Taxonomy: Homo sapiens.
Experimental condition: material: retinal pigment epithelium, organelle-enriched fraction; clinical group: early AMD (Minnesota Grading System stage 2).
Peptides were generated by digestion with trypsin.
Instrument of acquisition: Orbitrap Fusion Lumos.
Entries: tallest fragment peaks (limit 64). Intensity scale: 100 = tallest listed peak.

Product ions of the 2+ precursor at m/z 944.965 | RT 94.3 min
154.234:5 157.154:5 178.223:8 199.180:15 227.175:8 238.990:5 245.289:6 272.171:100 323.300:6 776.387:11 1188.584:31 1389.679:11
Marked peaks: 272.17 = y2 | 776.39 = y6 | 1188.58 = y10 | 227.18 = b2 | 199.18 = a2
Call: LLEGSGGSPSEVFEIDPR
How sure: 0.90
Also possible: none close
Modifications: none
Calculated monoisotopic mass: 1887.9214 Da
Intensity explained: 78%
Protein: Cadherin EGF LAG seven-pass G-type receptor 2 (CELSR2, Q9HCU4)
Protein's organism: Homo sapiens
Order not shown by the fragments: E3-S8, P9-V12, F13-D16, P17-R18